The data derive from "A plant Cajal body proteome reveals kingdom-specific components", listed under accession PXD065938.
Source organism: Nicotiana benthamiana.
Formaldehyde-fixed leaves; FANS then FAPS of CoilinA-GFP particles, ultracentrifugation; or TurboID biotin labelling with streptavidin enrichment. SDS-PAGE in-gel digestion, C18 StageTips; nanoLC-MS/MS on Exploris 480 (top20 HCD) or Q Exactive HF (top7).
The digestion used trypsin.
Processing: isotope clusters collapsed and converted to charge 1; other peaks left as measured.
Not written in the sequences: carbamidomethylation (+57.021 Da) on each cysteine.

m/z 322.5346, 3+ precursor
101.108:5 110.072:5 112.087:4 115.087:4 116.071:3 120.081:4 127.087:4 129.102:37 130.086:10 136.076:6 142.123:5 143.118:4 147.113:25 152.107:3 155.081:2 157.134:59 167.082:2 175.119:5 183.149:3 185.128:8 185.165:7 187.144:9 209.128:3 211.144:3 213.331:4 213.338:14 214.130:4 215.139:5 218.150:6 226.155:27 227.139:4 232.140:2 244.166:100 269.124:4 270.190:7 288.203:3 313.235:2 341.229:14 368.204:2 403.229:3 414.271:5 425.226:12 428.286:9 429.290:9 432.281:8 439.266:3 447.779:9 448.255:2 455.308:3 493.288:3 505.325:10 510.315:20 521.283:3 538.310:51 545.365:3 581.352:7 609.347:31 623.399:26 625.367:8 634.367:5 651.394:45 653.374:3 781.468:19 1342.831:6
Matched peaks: y1 147.11, y2 244.17, y4 414.27, y6 625.37, y6(3+) 209.13, y7 781.47, y8(2+) 447.78, b2 185.13, b3 341.23, b6 609.35, y1-H2O 129.10, y1-NH3 130.09, y2-H2O 226.16, y2-NH3 227.14, y8-NH3(2+) 439.27, a2 157.13, a3 313.24, a6 581.35, int. LP-CO 183.15, int. LP 211.14, int. PNG 269.12, int. LR 270.19, int. RPN 368.20, int. RPNG 425.23, imm(K) 101.11, imm(R-NH3) 112.09
Peptide: ALRPNGLPK
Confidence: 99%
Close rivals: nothing close
Precursor mass error: +0.2 ppm
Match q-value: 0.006
Observed mass: 964.582 Da
Residues whose order the peaks leave open: P4-N5